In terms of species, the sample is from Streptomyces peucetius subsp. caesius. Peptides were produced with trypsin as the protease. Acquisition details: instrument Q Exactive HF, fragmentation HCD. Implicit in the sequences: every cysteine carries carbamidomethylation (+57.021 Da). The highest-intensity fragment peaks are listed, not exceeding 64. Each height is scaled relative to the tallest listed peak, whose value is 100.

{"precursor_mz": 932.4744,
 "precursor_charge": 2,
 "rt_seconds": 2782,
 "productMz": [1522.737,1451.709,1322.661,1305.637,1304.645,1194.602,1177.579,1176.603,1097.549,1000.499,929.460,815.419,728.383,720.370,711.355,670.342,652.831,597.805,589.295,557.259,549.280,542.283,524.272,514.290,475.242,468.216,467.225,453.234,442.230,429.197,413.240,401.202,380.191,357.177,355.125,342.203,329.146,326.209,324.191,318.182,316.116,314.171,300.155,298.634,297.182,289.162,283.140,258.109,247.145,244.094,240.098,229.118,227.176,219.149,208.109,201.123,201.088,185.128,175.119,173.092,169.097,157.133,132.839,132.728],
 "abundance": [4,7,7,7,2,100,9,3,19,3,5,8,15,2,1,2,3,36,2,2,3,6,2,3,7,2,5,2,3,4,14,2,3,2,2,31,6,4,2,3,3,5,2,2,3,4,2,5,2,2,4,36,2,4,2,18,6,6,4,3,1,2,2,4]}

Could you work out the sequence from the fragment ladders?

A neutral mass of 1862.934 Da follows from the precursor at m/z 932.4744 with charge 2+.

y ions read from the C-terminal end; the starting point is water plus a proton (19.018):
y1 175.119: +156.101 = R
y2 289.162: +114.043 = N
y3 475.242: +186.080 = W
y? 728.383: +253.141 = a gap consistent with P + R
y? 815.419: +87.036 = S
y? 929.460: +114.041 = N
y? 1000.499: +71.039 = A
y? 1097.549: +97.050 = P
y? 1194.602: +97.053 = P
y? 1322.661: +128.059 = Q
y? 1451.709: +129.048 = E
y? 1522.737: +71.028 = A
Delta mass, final y ion to intact peptide (MH+): 341.20 = a stretch of undetermined residues

b ladder from the N-terminus, baseline proton = 1.007:
b2 229.118: +228.111 = a gap consistent with D + L/I, or E + V, or M + P
b3 342.203: +113.085 = L/I
b4 413.240: +71.037 = A
b5 542.283: +129.043 = E
b6 670.342: +128.059 = Q

Sequence with mass gaps: [gap 228.111]LAEQPPANS[gap 253.141]WNR. Read L as L or I.

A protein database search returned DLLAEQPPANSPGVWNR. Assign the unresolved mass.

DL accounts for the 228.111 gap (calc. 228.111).
PGV accounts for the 253.141 gap (calc. 253.143).
The peptide's calculated mass is 1862.928 Da.

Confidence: almost certain, 99%
Ions assigned: y1 at 175.119, y2 at 289.162, y3 at 475.242, y6 at 728.383, y7 at 815.419, y8 at 929.460, y9 at 1000.499, y10 at 1097.549, y10^2 at 549.280, y11 at 1194.602, y11^2 at 597.805, y12 at 1322.661, y13 at 1451.709, y14 at 1522.737, b2 at 229.118, b3 at 342.203, b4 at 413.240, b5 at 542.283, b6 at 670.342, y6-NH3 at 711.355, y11-H2O at 1176.603, y11-NH3 at 1177.579, y11-NH3^2 at 589.295, y12-H2O at 1304.645, y12-NH3 at 1305.637, y12-H2O^2 at 652.831, b3-H2O at 324.191, b5-H2O at 524.272, a2 at 201.123, a5 at 514.290, int LA-CO at 157.133, int PA at 169.097, int AE-CO at 173.092, int LA at 185.128, int AE at 201.088, int LL at 227.176, int EQ-H2O at 240.098, int EQ at 258.109, int PAN at 283.140, int LAE at 314.171, int AEQ at 329.146, int PPAN at 380.191, int LAEQ at 442.230, int PPANS at 467.225